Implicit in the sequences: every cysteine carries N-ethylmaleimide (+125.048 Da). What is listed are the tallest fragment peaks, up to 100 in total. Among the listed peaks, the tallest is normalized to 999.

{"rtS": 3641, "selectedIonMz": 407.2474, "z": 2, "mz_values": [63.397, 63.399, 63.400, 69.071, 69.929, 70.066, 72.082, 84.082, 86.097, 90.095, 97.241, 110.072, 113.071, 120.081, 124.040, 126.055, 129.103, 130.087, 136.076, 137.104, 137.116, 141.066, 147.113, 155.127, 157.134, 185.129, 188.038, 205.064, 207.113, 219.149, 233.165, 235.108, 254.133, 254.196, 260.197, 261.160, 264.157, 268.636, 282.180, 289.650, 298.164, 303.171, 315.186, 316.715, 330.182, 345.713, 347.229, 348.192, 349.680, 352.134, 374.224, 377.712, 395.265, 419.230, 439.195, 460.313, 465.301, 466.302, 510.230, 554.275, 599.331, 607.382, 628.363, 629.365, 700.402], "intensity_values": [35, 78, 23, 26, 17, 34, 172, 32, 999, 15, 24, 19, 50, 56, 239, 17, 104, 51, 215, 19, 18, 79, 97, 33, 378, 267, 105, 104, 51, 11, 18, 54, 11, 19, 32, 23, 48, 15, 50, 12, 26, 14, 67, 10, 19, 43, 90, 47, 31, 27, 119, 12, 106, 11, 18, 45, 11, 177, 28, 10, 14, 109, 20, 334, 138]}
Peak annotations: y2 at 282.18; y3 at 395.27; y4 at 466.30; y5^2+ at 315.19; y6 at 700.40; b2 at 185.13; b3 at 348.19; b4 at 419.23; b6 at 629.37; b3-18 at 330.18; a2 at 157.13; int(AY-28) at 207.11; int(AY) at 235.11; Imm-P at 70.07; Imm-L/I at 86.10; Imm-Y at 136.08
Top hit: IAYALPR(+10)
Confidence in the match: 0.99
Mods: a heavy SILAC label on R7
Molecular formula: C32[13C]6H62N6[15N]4O9
Error: +2.3 ppm
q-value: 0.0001
Protein: GTPase-GDP dissociation stimulator vimar (vimar, A1Z6S7)
Species: Drosophila melanogaster
Precursor neutral mass: 812.480 Da

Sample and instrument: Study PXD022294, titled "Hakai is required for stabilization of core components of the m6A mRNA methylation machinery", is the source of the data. The origin of the sample is Drosophila melanogaster. Sample details: strain: S2R+; material: cells; silac mix: Hakai knockdown (heavy) vs lacZ control knockdown (light), forward. Digestion of the proteins employed trypsin. Note that the data were acquired on Q Exactive Plus with HCD fragmentation.